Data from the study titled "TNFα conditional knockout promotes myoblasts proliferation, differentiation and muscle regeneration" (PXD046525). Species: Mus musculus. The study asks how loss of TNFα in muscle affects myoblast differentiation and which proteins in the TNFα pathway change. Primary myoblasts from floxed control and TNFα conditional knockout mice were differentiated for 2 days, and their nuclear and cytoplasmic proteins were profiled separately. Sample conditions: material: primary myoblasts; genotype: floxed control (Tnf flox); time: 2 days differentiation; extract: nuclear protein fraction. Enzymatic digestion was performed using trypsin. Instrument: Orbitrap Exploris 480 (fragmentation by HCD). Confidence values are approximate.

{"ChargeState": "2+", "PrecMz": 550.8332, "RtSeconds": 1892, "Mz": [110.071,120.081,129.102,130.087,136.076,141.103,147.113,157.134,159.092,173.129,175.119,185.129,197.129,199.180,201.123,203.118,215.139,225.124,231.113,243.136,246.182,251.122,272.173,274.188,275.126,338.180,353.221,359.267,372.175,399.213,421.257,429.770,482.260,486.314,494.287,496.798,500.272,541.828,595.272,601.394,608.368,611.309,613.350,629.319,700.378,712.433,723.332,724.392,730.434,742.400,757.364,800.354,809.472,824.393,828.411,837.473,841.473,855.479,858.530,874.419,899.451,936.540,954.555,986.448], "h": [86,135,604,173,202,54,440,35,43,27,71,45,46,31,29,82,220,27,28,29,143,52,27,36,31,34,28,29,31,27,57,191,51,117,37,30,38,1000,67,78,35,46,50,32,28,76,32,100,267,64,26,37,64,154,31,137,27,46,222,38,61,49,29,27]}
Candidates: {"ELKEELLVK": "99%"}
Matched intensity: 70% | Bond coverage: 8 of 8 | Species: Mus musculus | Observed mass: 1099.652 Da | Order not fixed by the main ion series: none
Explained peaks:
- 541.828: precursor-H2O^2
- 129.102: y1-H2O
- 147.113: y1
- 730.434: y6
- 858.530: y7
- 215.139: a2
- 429.770: y7^2
- 130.087: y1-NH3
- 246.182: y2
- 837.473: b7-H2O
- 486.314: y8^2
- 724.392: b6-H2O
- 601.394: y5
- 712.433: y6-H2O
- 742.400: b6
- 421.257: y7-NH3^2
- 482.260: b4-H2O
- 936.540: b8-H2O
- 611.309: b5-H2O
- 855.479: b7
- 500.272: b4
- 629.319: b5
- 372.175: int EEL
- 954.555: b8
- 243.136: b2
- 359.267: y3
- 353.221: b3-H2O
- 225.124: b2-H2O